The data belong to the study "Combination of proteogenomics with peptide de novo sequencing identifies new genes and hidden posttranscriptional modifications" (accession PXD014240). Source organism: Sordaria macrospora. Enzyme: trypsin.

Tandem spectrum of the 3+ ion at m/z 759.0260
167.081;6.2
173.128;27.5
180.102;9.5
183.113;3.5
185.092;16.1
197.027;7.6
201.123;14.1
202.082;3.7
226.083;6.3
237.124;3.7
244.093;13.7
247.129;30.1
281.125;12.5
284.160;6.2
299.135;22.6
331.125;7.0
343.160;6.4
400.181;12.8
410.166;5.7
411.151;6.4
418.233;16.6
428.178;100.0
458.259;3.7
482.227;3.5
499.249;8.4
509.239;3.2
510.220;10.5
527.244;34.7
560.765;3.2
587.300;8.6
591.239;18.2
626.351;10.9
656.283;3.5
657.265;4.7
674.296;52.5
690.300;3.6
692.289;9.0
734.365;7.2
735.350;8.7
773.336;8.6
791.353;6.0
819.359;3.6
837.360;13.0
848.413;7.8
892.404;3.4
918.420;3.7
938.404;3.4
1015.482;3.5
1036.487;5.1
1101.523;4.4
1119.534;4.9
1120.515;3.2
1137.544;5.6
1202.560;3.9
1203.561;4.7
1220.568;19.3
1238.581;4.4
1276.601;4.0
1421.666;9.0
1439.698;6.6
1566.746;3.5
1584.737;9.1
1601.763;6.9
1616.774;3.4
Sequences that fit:
- SIKEEFNSTTTVTYPSNEVE (prob. 99%)
Modified residues: none; Molecular formula: C98H151N23O39; Error: +1.0 ppm; Backbone bonds with an ion: 12 of 19; Protein: Multifunctional fusion protein (SMACR_02805, A0A8S9A1V2); Observed mass: 2274.056 Da
Peak assignments:
- 173.128: a2
- 183.113: b2-H2O
- 201.123: b2
- 247.129: y2
- 281.125: int. PSN-H2O
- 299.135: int. PSN
- 331.125: int. SNE
- 343.160: int. NEV
- 428.178: int. PSNE
- 458.259: b4
- 527.244: int. PSNEV
- 560.765: b10-NH3(2+)
- 587.300: b5
- 656.283: y6-H2O
- 657.265: y6-NH3
- 674.296: y6
- 734.365: b6
- 819.359: y7-H2O
- 837.360: y7
- 848.413: b7
- 918.420: b8-NH3
- 938.404: y8
- 1036.487: b9
- 1119.534: b10-H2O
- 1120.515: b10-NH3
- 1137.544: b10
- 1220.568: b11-H2O
- 1238.581: b11
- 1421.666: b13-NH3
- 1584.737: b14-NH3
- 1601.763: b14